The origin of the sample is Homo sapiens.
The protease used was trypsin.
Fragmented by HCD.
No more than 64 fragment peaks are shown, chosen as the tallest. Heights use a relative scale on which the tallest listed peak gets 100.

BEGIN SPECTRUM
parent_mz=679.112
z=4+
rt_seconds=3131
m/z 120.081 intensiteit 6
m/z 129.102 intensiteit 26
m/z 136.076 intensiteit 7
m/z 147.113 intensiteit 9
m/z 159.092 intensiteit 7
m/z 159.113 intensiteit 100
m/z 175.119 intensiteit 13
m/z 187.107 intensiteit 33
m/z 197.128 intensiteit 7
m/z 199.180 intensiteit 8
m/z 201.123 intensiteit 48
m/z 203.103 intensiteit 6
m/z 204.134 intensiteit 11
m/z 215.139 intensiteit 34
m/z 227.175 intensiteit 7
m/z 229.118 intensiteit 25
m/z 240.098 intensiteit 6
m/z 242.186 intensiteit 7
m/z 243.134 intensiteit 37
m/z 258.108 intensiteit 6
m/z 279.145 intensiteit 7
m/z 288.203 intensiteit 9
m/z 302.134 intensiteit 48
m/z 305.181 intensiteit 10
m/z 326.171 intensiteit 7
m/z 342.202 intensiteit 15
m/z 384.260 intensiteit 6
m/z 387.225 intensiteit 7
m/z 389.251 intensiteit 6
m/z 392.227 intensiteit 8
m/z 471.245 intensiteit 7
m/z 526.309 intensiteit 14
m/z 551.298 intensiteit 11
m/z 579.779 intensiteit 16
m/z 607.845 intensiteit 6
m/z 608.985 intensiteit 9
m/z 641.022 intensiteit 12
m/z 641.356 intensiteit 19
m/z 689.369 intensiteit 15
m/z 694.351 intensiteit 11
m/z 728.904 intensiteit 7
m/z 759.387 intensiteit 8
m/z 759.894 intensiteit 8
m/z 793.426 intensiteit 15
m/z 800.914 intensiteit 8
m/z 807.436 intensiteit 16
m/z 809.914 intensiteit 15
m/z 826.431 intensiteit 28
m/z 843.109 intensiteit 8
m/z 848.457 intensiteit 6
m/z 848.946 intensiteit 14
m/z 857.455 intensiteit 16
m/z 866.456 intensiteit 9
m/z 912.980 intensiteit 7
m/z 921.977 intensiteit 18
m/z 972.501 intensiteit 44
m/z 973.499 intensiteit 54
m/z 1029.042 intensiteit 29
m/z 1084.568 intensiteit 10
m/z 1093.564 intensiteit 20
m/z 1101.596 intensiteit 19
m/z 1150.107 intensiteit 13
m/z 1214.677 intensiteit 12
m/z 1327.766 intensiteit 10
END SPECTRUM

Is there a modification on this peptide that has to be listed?
No, nothing to report.

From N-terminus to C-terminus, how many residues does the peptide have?
Its length is 22 residues.

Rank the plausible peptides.
SVDILELTEQEELLKFHYHTLR
Confidence: confident, 99%

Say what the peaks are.
imm F at 120.081, imm Y at 136.076, a2 at 159.113, y1 at 175.119, b2 at 187.107, int LT-H2O at 197.128, int IL-CO at 199.180, int DI-CO at 201.123, int LT at 215.139, int IL at 227.175, int DI at 229.118, int EQ-H2O at 240.098, int LK at 242.186, int LE at 243.134, int EQ at 258.108, y2 at 288.203, b3 at 302.134, int DIL at 342.202, y3 at 389.251, int DILE at 471.245, y4 at 526.309, y8^2 at 551.298, y9^2 at 607.845, y5 at 689.369, y11^2 at 728.904, y12^2 at 793.426, y6 at 826.431, y20^3 at 843.109, y13-H2O^2 at 848.457, y13-NH3^2 at 848.946, y13^2 at 857.455, y14-H2O^2 at 912.980, y14^2 at 921.977, y15^2 at 972.501, y7 at 973.499, y16^2 at 1029.042, y8-NH3 at 1084.568, y17^2 at 1093.564, y8 at 1101.596, y18^2 at 1150.107, y9 at 1214.677, y10 at 1327.766

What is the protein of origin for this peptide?
Ryanodine receptor 2 (RYR2, Q92736), residues 1638 to 1659.

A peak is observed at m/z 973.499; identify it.
m/z: 973.499 | Ion: y7 | Description: the last 7 residues (FHYHTLR), charge 1+

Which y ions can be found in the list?
y1, y2, y3, y4, y5, y6, y7, y8, y9, y10, y11, y12, y13, y14, y15, y16, y17, y18 and y20.

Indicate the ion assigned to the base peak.
mz=159.113; ion=a2; description=the first 2 residues (SV), charge 1+, minus CO